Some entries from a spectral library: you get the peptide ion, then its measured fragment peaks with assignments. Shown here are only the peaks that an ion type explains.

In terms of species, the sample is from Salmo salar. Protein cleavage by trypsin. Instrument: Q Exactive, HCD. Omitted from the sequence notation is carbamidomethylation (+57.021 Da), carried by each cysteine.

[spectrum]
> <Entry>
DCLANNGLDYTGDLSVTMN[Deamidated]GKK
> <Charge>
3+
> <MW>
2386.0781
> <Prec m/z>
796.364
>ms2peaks
129.102 | 32 "y(1)-H2O"
130.086 | 12 "y(1)-NH3"
136.076 | 56 "imm. Y"
147.113 | 22 "y(1)"
248.069 | 17 "a(2)"
274.102 | 9 "internal TGD"
276.065 | 100 "b(2)"
286.113 | 9 "internal NNG"
332.229 | 26 "y(3)"
389.148 | 25 "b(3)"
447.256 | 26 "y(4)"
679.345 | 20 "y(6)"
865.441 | 16 "y(8)"
978.519 | 13 "y(9)"
1150.569 | 15 "y(11)"
1251.613 | 8 "y(12)"
1529.710 | 9 "y(14)"
P(correct): 99%